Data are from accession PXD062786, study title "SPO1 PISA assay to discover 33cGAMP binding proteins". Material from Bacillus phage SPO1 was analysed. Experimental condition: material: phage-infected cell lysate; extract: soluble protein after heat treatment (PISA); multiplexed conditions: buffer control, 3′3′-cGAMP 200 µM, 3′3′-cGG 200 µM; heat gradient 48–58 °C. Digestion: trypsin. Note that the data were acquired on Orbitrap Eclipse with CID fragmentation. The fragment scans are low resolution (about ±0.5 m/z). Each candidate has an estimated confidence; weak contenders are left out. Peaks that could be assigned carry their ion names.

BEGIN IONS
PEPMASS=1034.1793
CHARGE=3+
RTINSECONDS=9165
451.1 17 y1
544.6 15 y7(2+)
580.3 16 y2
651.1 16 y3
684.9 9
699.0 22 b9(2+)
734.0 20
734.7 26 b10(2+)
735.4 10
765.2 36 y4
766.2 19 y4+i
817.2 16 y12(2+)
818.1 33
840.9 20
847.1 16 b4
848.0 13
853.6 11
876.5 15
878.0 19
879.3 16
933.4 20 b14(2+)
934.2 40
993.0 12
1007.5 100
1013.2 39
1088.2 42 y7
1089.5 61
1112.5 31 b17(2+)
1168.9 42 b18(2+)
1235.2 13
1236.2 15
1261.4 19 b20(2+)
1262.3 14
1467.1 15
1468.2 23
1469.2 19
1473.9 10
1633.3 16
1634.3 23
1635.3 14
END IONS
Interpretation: [TMTpro]-HEEM[Oxidation]PTM[Oxidation]GFAPDADFPIINAEK[TMTpro]
Estimated confidence: high, 90%
Close rivals: none
Formula: C125[13C]14H212N28[15N]4O43S2; Theoretical neutral mass: 3099.5179 Da; Mass error: -0.6 ppm; Neutral mass: 3099.516 Da